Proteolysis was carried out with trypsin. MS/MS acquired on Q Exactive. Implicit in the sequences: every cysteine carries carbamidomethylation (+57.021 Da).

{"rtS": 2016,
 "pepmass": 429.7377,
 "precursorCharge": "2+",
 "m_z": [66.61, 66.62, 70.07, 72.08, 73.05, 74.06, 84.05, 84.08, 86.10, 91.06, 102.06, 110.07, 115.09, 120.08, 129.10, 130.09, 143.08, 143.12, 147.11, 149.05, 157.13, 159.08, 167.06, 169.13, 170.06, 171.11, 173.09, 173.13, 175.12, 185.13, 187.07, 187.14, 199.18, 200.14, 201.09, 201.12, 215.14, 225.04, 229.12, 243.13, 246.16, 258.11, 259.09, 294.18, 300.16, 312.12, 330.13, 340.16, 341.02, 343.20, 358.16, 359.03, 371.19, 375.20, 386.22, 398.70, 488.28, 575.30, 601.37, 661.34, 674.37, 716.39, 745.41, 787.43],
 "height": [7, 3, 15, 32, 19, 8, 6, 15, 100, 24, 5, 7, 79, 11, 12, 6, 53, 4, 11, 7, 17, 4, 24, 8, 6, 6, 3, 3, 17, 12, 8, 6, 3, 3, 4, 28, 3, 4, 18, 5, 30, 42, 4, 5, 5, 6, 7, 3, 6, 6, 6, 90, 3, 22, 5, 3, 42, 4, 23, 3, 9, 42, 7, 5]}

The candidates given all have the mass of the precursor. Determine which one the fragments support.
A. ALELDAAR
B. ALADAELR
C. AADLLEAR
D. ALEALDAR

AADLLEAR, choice C. b and y ions matched to peaks: 4 for A, 5 for B, 10 for C and 4 for D.

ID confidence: 0.99
Peak annotations: Imm-E-18 at 84.05 | Imm-L/I at 86.10 | Imm-E at 102.06 | a2 at 115.09 | b2 at 143.08 | int(AD-28) at 159.08 | int(EA-28) at 173.09 | y1 at 175.12 | int(AD) at 187.07 | int(EA) at 201.09 | int(DL-28) at 201.12 | int(LE-28) at 215.14 | int(DL) at 229.12 | int(LE) at 243.13 | y2 at 246.16 | b3 at 258.11 | int(ADL) at 300.16 | a4 at 343.20 | b4 at 371.19 | y3 at 375.20 | y4 at 488.28 | y5 at 601.37 | y6 at 716.39 | y7 at 787.43